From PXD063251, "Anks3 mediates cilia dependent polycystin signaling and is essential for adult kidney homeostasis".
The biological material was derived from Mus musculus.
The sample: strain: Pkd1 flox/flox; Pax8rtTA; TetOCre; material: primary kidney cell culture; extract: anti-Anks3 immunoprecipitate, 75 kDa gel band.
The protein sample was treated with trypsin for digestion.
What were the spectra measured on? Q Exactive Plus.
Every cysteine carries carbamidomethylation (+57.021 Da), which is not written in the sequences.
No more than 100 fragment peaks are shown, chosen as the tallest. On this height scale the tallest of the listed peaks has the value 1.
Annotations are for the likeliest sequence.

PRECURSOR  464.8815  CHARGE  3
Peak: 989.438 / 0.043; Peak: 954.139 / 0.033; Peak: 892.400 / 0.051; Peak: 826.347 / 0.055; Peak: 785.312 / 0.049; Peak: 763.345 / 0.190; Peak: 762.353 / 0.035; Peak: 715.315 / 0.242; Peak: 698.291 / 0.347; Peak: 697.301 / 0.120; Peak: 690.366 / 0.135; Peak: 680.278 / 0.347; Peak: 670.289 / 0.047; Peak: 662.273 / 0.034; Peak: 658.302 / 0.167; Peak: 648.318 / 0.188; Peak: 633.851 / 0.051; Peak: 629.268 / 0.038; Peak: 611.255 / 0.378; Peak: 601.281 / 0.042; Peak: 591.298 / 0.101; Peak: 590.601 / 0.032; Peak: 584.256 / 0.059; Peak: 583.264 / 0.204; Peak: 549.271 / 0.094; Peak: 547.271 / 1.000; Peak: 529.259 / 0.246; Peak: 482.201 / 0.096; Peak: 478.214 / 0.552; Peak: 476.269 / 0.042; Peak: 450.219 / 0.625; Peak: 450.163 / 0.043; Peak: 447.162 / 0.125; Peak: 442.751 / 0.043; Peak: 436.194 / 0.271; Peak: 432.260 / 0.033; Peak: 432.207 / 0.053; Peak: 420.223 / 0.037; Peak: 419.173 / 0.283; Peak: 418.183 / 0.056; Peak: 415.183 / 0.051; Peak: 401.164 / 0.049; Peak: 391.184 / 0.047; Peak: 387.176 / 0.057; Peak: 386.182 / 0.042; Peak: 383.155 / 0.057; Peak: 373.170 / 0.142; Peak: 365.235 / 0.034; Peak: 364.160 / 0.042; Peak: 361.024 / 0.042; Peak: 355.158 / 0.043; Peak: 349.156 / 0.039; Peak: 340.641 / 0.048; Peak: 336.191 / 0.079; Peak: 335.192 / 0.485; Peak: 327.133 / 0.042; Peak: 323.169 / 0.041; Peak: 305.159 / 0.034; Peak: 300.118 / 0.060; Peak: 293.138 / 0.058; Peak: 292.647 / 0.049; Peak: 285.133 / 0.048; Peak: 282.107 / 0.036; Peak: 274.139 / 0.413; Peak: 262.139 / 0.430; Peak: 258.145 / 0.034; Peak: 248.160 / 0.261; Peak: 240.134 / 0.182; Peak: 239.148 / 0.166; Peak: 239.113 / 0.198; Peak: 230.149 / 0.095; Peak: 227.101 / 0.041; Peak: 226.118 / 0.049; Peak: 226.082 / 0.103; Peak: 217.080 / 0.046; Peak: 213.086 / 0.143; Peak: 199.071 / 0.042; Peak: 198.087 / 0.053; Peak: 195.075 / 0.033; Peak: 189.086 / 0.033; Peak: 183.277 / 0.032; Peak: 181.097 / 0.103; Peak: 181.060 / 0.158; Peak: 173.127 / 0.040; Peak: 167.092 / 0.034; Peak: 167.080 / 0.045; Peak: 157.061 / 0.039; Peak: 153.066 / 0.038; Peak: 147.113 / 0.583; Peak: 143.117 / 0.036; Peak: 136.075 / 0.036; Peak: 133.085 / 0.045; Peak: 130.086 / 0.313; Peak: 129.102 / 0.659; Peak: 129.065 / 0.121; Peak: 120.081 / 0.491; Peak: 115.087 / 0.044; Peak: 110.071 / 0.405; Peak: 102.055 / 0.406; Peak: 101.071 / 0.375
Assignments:
101.07 a1
102.06 imm. E
120.08 b2-H2O^2
129.10 y1-H2O
130.09 y1-NH3
147.11 y1
239.15 b2-H2O
240.13 b2-NH3
258.15 int GLS
262.14 y2
364.16 b6-H2O^2
373.17 y3-H2O
386.18 b3-H2O
391.18 y3
415.18 int EDGL
478.21 y4
591.30 y5
648.32 y6
763.35 y7
785.31 b7-NH3
989.44 y9
Best hit: QKM[+15.9949]PEDGLSEDK (confidence 99%)
Modified residues: oxidation on M3 | Calculated mass: 1391.6239 Da | Matched intensity: 35% | Cleavages seen: 8 of 11 | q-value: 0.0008 | Observed mass: 1391.623 Da